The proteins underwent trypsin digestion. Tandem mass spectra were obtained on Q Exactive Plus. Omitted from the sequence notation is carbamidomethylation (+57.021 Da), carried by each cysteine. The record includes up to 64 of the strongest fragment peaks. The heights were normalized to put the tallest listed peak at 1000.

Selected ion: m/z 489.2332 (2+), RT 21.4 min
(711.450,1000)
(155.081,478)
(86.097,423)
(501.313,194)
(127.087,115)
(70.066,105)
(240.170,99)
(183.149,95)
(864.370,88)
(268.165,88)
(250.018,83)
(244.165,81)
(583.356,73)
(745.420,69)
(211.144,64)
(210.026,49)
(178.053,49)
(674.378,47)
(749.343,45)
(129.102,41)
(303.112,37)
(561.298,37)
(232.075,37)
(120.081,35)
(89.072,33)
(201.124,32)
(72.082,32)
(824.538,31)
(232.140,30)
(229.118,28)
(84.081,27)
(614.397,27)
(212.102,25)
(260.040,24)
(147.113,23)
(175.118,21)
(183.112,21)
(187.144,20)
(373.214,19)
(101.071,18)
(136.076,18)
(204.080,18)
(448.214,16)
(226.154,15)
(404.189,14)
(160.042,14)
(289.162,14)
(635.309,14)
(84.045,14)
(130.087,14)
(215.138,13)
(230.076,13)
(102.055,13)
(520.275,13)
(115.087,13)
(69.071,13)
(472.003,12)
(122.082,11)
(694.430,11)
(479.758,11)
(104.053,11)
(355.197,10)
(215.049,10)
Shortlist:
1. IDNDFEPK	0.99
Modified residues: none | Elemental formula: C43H64N10O16 | Precursor error: +1.7 ppm | Intensity explained: 25% | Order taken from the database: F5-E6
Explained peaks:
147.113,y_1
244.165,y_2
520.275,y_4
635.309,y_5
749.343,y_6
864.370,y_7
229.118,b_2
129.102,y_1-H2O
130.087,y_1-NH3
226.154,y_2-H2O
355.197,y_3-H2O
201.124,a_2
70.066,imm(P)
84.045,imm(E-H2O)
84.081,imm(K-NH3)
86.097,imm(L/I)
102.055,imm(E)
120.081,imm(F)